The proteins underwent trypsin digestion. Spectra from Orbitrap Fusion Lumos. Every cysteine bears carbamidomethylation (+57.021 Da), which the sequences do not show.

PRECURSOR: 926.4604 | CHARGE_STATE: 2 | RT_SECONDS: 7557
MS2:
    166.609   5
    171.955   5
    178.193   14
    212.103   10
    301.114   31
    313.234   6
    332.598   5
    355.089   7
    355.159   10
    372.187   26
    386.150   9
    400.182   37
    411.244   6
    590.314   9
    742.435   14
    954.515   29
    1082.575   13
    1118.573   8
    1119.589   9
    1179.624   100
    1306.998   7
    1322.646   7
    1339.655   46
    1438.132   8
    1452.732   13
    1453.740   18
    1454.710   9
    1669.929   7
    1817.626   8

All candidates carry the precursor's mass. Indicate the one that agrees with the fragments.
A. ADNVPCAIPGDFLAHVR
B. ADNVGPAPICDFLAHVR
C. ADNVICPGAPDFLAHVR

Answer: C, ADNVICPGAPDFLAHVR.

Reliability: 99%
Marked peaks:
m/z 301.11: b_3
m/z 372.19: a_4
m/z 386.15: int. CPGA
m/z 400.18: b_4
m/z 411.24: y_3
m/z 590.31: y_11^2+
m/z 742.44: y_6
m/z 954.52: y_8
m/z 1082.58: y_10
m/z 1179.62: y_11
m/z 1339.66: y_12
m/z 1452.73: y_13
m/z 1453.74: y_13 13C